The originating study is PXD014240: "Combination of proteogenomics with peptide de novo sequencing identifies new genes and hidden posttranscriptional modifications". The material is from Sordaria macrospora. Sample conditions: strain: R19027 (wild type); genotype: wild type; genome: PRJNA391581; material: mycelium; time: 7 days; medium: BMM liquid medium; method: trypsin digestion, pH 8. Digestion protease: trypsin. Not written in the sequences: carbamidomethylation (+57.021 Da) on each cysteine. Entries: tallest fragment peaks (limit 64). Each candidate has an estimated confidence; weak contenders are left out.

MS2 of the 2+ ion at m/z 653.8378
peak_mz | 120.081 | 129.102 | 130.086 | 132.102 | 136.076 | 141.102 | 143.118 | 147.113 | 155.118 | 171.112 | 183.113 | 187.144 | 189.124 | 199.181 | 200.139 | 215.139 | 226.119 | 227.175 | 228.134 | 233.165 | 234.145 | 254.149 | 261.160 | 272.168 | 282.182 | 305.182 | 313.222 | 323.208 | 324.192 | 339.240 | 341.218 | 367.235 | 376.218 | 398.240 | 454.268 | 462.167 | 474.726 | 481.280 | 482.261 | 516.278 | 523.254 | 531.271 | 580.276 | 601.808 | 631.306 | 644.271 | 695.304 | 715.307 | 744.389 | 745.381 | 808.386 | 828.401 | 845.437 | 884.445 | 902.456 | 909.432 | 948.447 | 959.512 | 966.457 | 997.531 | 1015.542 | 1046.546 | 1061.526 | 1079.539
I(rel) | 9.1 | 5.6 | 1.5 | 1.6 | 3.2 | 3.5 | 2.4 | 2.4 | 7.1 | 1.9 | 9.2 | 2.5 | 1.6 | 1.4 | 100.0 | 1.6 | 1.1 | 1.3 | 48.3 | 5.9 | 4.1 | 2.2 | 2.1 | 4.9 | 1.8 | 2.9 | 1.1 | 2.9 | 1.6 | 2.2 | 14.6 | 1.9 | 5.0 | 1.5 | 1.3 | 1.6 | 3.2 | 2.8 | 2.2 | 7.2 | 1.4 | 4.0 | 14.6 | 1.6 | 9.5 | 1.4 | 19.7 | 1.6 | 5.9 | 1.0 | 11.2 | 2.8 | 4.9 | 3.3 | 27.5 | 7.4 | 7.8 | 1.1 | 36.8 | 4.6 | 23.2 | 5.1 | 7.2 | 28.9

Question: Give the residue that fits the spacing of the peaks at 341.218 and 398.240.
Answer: Measured gap 57.022 versus residue mass 57.021: a match to glycine (G).

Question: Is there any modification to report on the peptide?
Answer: Yes, the peptide bears oxidation on M9.

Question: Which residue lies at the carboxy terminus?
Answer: Lysine (K).

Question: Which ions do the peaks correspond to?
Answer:
129.102,y(1)-H2O
130.086,y(1)-NH3
143.118,int(LG-CO)
147.113,y(1)
171.112,int(LG)
187.144,int(TI-CO)
199.181,int(IL-CO)
200.139,a(2)
215.139,int(TI)
227.175,int(IL)
228.134,b(2)
234.145,y(2)
305.182,y(3)
313.222,a(3)
323.208,b(3)-H2O
324.192,b(3)-NH3
341.218,b(3)
376.218,y(4)
398.240,b(4)
474.726,y(10)-H2O++
481.280,b(5)-H2O
482.261,b(5)-NH3
516.278,y(6)-CH4SO
523.254,y(5)
531.271,y(11)-H2O++
580.276,y(6)
631.306,y(7)-CH4SO
695.304,y(7)
744.389,y(8)-CH4SO
808.386,y(8)
845.437,y(9)-CH4SO
902.456,y(10)-CH4SO
909.432,y(9)
948.447,y(10)-H2O
966.457,y(10)
1015.542,y(11)-CH4SO
1061.526,y(11)-H2O
1079.539,y(11)

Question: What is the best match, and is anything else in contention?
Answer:
1. NILGTIDGM(ox)AASK (99%)

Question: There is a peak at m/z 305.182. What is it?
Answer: m/z 305.182 = y(3); the last 3 residues (ASK), charge 1+.

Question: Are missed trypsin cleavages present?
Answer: Zero.